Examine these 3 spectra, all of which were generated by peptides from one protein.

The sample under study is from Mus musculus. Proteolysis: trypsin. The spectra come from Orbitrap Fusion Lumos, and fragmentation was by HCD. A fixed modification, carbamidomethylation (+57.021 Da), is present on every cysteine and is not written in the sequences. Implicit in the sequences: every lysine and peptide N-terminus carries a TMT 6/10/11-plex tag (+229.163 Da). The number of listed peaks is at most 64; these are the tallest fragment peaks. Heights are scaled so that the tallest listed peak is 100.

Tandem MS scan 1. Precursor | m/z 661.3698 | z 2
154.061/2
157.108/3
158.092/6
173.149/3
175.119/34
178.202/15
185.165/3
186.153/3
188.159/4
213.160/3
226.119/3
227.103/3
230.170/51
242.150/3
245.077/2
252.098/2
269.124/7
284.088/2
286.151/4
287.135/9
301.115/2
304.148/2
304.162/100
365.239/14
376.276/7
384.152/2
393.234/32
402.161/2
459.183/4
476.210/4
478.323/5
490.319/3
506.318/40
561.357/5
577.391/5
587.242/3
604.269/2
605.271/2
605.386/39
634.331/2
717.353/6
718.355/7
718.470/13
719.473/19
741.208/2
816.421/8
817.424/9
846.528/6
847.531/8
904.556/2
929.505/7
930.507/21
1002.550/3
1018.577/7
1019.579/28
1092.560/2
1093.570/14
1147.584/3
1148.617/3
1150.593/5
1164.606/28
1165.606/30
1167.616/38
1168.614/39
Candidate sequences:
1. YLVIQGDER, very high
Fragment ions:
  157.108 y1-H2O
  158.092 y1-NH3
  175.119 y1
  185.165 int(LV-CO)
  213.160 int(LV)
  230.170 whole tag
  242.150 int(IQ)
  245.077 int(DE)
  286.151 y2-H2O
  287.135 y2-NH3
  301.115 int(QGD)
  304.162 y2
  365.239 a1
  393.234 b1
  402.161 y3-NH3
  459.183 y4-NH3
  476.210 y4
  478.323 a2
  506.318 b2
  577.391 a3
  587.242 y5-NH3
  604.269 y5
  605.386 b3
  717.353 y6
  718.470 b4
  816.421 y7
  846.528 b5
  929.505 y8
  1018.577 b7

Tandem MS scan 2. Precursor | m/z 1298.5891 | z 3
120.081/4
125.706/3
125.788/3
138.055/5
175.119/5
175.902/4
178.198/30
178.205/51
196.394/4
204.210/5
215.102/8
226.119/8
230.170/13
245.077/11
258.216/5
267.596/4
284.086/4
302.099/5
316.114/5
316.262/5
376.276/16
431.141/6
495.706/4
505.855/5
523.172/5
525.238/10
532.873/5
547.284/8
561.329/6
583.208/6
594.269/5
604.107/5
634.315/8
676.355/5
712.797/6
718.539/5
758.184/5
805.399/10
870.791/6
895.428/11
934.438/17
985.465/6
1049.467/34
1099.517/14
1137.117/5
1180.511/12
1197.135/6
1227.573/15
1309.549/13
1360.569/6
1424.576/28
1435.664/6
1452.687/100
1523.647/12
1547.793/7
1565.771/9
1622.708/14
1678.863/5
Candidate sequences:
1. ALM(ox)DEEDMEDVVDADEYLIPQQGFFNSPSTSR, very high
Fragment ions:
  120.081 imm. F
  175.119 y1
  215.102 int(DV)
  226.119 int(PQ)
  230.170 whole tag
  245.077 int(DE)
  302.099 int(DAD)
  316.114 int(ADE)
  431.141 int(DADE)
  547.284 y5
  561.329 b3
  634.315 y6
  676.355 b4
  805.399 b5
  895.428 y8
  934.438 b6
  985.465 b7-CH4SO
  1049.467 b7
  1099.517 y10
  1180.511 b8
  1227.573 y11
  1309.549 b9
  1424.576 b10
  1435.664 y13-NH3
  1452.687 y13
  1523.647 b11
  1565.771 y14
  1622.708 b12
  1678.863 y15

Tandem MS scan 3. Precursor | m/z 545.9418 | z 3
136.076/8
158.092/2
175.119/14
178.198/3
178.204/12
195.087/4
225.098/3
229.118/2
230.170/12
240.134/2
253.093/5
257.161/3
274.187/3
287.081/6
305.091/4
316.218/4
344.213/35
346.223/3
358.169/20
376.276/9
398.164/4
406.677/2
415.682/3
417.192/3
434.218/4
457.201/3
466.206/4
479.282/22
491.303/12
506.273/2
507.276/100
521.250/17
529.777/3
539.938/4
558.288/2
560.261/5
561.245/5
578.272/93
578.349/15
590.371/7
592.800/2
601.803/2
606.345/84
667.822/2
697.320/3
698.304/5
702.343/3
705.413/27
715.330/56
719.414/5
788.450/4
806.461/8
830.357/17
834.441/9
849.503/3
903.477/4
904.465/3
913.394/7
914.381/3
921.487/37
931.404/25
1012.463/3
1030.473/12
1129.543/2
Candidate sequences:
1. NYVVTDHGSCVR, very high
Fragment ions:
  136.076 imm. Y
  158.092 y1-NH3
  175.119 y1
  195.087 int(HG)
  225.098 int(DH-CO)
  230.170 whole tag
  253.093 int(DH)
  257.161 y2-NH3
  274.187 y2
  287.081 int(GSC-H2O)
  305.091 int(GSC)
  316.218 a1
  344.213 b1
  358.169 y6 2+
  406.677 y7-H2O 2+
  415.682 y7 2+
  417.192 y3-NH3
  434.218 y3
  457.201 y8-H2O 2+
  466.206 y8 2+
  479.282 a2
  507.276 b2
  521.250 y4
  529.777 b7 2+
  539.938 precursor-H2O 3+
  558.288 b8 2+
  560.261 y5-H2O
  561.245 y5-NH3
  578.272 y5
  578.349 a3
  592.800 b9-H2O 2+
  601.803 b9 2+
  606.345 b3
  697.320 y6-H2O
  698.304 y6-NH3
  705.413 b4
  715.330 y6
  788.450 b5-H2O
  806.461 b5
  830.357 y7
  903.477 b6-H2O
  904.465 b6-NH3
  913.394 y8-H2O
  914.381 y8-NH3
  921.487 b6
  931.404 y8
  1012.463 y9-H2O
  1030.473 y9
  1129.543 y10

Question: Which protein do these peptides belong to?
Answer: Epidermal growth factor receptor (Egfr, Q01279).

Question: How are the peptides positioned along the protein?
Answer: NYVVTDHGSCVR (298-309), YLVIQGDER (980-988), ALMDEEDMEDVVDADEYLIPQQGFFNSPSTSR (1002-1033).

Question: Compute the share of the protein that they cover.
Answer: Residues covered: 53; residues in the protein: 1210; coverage: 4%.